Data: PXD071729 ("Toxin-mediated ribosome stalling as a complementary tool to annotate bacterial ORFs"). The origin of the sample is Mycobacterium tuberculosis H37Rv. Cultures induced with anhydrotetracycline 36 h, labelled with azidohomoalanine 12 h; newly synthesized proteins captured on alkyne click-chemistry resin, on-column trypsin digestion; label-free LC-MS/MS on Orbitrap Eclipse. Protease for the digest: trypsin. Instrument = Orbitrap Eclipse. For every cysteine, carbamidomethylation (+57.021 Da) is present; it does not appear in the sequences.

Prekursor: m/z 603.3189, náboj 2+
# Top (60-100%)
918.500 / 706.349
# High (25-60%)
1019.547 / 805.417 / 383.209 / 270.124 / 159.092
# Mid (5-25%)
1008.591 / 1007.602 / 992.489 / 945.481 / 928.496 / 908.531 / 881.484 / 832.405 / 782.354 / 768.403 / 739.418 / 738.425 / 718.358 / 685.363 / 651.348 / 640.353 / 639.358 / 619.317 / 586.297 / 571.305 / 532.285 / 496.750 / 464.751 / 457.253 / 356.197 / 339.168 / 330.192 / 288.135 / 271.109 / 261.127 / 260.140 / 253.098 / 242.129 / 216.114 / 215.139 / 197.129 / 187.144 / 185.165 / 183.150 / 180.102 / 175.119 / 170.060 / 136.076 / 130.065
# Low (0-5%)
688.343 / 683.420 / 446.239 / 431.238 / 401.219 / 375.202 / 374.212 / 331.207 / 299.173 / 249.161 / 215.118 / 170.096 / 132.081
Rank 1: WTLVSSTQQR
How sure: firm
Molecular formula: C52H84N16O17 | Explained intensity: 53% | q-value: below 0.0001 | Taxon: Mycobacterium tuberculosis | Neutral mass: 1204.623 Da
Assignments: 159.092 -> imm(W) | 175.119 -> y1 | 187.144 -> int TL-CO | 197.129 -> int TL-H2O | 215.139 -> int TL | 260.140 -> a2 | 270.124 -> b2-H2O | 288.135 -> b2 | 383.209 -> b3-H2O | 401.219 -> b3 | 431.238 -> y3 | 532.285 -> y4 | 619.317 -> y5 | 688.343 -> y6-H2O | 706.349 -> y6 | 805.417 -> y7 | 918.500 -> y8 | 1019.547 -> y9
Probably co-isolated: LM[Oxidation]LM[Oxidation]VEPGAGR, 2+, precursor 603.31. Ions: 261.127 -> b2 | 374.212 -> b3 | 457.253 -> y5 | 586.297 -> y6 | 685.363 -> y7 | 945.481 -> y9